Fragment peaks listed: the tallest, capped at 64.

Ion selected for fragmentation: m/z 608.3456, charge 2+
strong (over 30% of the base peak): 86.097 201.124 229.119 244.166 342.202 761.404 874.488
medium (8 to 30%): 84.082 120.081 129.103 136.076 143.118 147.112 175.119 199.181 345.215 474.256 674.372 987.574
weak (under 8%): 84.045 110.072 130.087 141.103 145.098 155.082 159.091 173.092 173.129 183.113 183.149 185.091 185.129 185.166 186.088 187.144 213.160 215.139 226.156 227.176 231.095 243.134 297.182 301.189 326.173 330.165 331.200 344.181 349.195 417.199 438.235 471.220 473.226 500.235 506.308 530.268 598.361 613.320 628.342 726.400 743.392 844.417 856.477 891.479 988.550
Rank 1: DLLISSIETPK
Confidence: 99%
Other contenders: none
PTMs: none
Formula: C54H94N12O19
Calculated monoisotopic mass: 1214.6758 Da
Backbone bonds with an ion: 8 of 10
Ions assigned: 229.119 = b2+ | 201.124 = a2+ | 761.404 = y7+ | 86.097 = imm(L/I) | 874.488 = y8+ | 342.202 = b3+ | 244.166 = y2+ | 129.103 = y1-H2O+ | 199.181 = internal-LL-CO | 345.215 = y3+ | 147.112 = y1+ | 987.574 = y9+ | 84.082 = imm(K-NH3) | 674.372 = y6+ | 474.256 = y4+ | 227.176 = internal-LL | 130.087 = y1-NH3+ | 743.392 = y7-H2O+ | 417.199 = internal-SSIE | 84.045 = imm(E-H2O) | 856.477 = y8-H2O+ | 243.134 = internal-IE | 215.139 = internal-IE-CO | 226.156 = y2-H2O+ | 344.181 = internal-IET | 330.165 = internal-SIE | 326.173 = internal-IET-H2O

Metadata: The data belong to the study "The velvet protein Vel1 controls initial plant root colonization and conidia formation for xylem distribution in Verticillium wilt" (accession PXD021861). The sample originates from Verticillium dahliae JR2. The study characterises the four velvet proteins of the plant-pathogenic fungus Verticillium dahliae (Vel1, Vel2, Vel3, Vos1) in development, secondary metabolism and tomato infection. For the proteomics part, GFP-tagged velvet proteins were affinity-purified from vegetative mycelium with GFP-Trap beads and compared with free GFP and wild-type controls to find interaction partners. Sample conditions: strain: JR2; material: mycelium; medium: potato dextrose medium; time: 72 h growth; extract: GFP-Trap affinity pull-down. The protein sample was treated with trypsin for digestion. Recorded on Q Exactive HF. Note that fragments of known charge are reported as if singly charged.